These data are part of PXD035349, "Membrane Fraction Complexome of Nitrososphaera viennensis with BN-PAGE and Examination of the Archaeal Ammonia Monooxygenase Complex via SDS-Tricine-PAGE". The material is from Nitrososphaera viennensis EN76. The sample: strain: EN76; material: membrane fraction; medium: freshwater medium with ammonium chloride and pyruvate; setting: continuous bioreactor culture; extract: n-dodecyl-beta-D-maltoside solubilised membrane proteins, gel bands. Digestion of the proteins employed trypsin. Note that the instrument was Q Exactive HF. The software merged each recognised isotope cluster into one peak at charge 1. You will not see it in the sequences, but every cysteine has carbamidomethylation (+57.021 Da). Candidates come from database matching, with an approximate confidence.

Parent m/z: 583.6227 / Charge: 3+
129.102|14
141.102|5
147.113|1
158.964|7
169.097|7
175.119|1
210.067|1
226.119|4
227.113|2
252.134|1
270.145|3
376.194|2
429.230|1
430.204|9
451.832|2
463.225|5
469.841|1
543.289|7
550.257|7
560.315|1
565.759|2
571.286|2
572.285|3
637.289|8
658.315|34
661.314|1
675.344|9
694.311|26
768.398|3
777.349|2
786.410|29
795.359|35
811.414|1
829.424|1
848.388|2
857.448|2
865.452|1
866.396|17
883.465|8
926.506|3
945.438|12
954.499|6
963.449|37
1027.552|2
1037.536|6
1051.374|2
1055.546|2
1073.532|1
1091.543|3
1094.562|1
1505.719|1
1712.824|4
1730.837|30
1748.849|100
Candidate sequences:
- SRADLDKPATGSSSGGSR: 0.99
Molecular formula: C68H117N25O29
Intensity explained: 81%
Observed mass: 1747.846 Da
Order not shown by the fragments: S1-R2, A3-D4, G15-S17
Fragment ions: 141.102 int(PA-CO) | 169.097 int(PA) | 175.119 y1 | 227.113 b2-NH3 | 252.134 int(PAT-H2O) | 270.145 int(PAT) | 376.194 y4 | 430.204 b4 | 463.225 y5 | 543.289 b5 | 550.257 y6 | 637.289 y7 | 658.315 b6 | 694.311 y8 | 768.398 b7-H2O | 777.349 y9-H2O | 786.410 b7 | 795.359 y9 | 848.388 y10-H2O | 865.452 b8-H2O | 866.396 y10 | 883.465 b8 | 926.506 a9 | 945.438 y11-H2O | 954.499 b9 | 963.449 y11 | 1027.552 a10 | 1037.536 b10-H2O | 1055.546 b10 | 1073.532 y12-H2O | 1091.543 y12 | 1094.562 b11-H2O | 1505.719 y16 | 1748.849 parent